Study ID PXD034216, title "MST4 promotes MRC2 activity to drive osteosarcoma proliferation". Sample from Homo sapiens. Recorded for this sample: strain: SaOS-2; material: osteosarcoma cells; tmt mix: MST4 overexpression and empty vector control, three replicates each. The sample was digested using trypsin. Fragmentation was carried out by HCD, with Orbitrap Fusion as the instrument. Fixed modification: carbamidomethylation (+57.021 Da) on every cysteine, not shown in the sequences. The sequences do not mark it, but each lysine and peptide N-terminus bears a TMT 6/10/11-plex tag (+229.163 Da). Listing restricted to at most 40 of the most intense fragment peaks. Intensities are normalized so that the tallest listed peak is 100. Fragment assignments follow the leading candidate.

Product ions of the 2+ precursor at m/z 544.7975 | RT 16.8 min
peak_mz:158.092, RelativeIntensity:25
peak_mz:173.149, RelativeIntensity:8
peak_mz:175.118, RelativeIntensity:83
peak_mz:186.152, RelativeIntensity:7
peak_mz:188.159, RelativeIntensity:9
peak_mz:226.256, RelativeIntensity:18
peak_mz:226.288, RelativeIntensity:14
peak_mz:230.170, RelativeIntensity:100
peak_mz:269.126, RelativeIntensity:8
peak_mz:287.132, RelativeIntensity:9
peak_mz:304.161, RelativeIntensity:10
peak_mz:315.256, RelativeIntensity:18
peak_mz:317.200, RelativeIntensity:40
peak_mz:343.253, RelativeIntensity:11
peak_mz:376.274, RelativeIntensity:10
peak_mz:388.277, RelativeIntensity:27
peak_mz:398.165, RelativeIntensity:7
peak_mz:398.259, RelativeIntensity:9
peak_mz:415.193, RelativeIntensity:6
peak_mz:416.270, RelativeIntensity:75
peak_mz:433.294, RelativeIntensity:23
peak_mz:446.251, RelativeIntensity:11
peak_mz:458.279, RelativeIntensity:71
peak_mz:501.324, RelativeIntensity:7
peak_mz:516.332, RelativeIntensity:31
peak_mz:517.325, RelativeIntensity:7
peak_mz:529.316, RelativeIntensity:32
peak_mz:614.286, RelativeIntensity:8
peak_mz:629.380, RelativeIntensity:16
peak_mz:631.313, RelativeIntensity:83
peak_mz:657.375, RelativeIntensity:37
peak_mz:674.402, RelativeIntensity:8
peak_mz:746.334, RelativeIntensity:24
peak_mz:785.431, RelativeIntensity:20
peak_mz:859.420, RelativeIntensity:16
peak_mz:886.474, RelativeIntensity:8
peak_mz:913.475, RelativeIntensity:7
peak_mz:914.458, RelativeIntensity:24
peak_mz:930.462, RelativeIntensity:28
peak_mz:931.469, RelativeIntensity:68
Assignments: y1-NH3 at 158.092; y1 at 175.118; tag ion at 230.170; y2-NH3 at 287.132; y2 at 304.161; a1 at 315.256; b1 at 343.253; y3-NH3 at 415.193; b2 at 458.279; a3 at 501.324; b3 at 529.316; y5-NH3 at 614.286; a4 at 629.380; y5 at 631.313; b4 at 657.375; y6 at 746.334; b5 at 785.431
Peptide: LDAQQER, very high, 98%
Mods: only the fixed ones
Chemical formula: C42[13C]4H78N13[15N]O16
Calculated monoisotopic mass: 1087.5825 Da
Precursor error: -1.9 ppm
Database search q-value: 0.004
From protein: Gamma-tubulin complex component 5 (TUBGCP5, Q96RT8)
Order not fixed by the main ion series: none